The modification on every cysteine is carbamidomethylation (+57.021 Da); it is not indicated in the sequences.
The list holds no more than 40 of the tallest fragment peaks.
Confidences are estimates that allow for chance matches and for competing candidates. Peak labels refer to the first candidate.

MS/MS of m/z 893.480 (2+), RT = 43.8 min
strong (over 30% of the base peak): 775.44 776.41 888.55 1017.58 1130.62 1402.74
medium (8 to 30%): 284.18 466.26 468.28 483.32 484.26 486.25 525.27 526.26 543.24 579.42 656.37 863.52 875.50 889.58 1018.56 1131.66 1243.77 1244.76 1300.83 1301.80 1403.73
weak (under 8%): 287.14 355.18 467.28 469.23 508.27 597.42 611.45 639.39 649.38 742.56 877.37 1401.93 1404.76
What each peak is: 468.28 b4-18 | 486.25 b4 | 525.27 b5-18 | 543.24 b5 | 639.39 b6-17 | 656.37 b6 | 775.44 y7 | 776.41 y7 13C | 888.55 y8 | 889.58 y8 13C | 1017.58 y9 | 1018.56 y9 13C | 1130.62 y10 | 1131.66 y10 13C | 1243.77 y11 | 1244.76 y11 13C | 1300.83 y12 | 1301.80 y12 13C | 1401.93 y13
Ranked matches:
1. (carb)-INNTGLLEIPMGTTLR - less likely

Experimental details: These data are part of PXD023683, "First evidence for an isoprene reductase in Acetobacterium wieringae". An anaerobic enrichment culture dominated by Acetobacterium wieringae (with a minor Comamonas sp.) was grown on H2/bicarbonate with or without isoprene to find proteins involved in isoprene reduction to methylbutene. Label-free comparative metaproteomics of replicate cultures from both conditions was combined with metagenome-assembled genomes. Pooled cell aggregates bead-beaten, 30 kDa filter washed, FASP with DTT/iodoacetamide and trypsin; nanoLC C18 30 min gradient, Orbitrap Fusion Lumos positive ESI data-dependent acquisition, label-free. Experimental condition: organism: enrichment culture (Acetobacterium wieringae and Comamonas sp.); material: cells; medium: H2/bicarbonate minimal medium; treatment: isoprene; time: 10 days. Protein digestion was performed with trypsin. For these measurements the instrument was Orbitrap Fusion Lumos and fragmentation was done by HCD. MS2 resolution: low (0.5 m/z tolerance).